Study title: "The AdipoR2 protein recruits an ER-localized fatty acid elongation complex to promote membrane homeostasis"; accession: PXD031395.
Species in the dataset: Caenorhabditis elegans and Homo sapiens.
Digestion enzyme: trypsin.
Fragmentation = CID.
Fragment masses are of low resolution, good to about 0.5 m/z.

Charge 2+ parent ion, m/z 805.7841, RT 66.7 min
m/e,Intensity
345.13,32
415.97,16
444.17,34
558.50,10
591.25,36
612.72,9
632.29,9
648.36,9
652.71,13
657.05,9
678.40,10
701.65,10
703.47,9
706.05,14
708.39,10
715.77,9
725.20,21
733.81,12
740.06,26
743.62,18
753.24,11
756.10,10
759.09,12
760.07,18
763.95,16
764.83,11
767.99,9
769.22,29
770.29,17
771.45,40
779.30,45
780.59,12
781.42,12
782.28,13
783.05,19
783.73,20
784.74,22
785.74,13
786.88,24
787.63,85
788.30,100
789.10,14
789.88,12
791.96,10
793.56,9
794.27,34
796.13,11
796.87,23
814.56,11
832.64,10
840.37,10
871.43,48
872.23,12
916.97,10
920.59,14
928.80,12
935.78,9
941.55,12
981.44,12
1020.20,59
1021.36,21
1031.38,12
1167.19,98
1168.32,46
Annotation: [(345.13, "b3"), (444.17, "b4"), (591.25, "b5"), (740.06, "b6"), (796.87, "parent-H2O²⁺"), (871.43, "y7"), (872.23, "y7 isotope"), (1020.20, "y8"), (1021.36, "y8 isotope"), (1167.19, "y9"), (1168.32, "y9 isotope")]
Peptide candidates:
1) NDDVFC(mmts)GPC(mmts)YEEK (0.90)
Modified residues: methylthio (MMTS) blocking on C6 and methylthio (MMTS) blocking on C9; Calculated monoisotopic mass: 1609.5557 Da; Precursor error: -1.3 ppm; Explained intensity: 32%; Organism: Caenorhabditis elegans; Precursor neutral mass: 1609.554 Da; Order taken from the database: N1-D3, G7-K13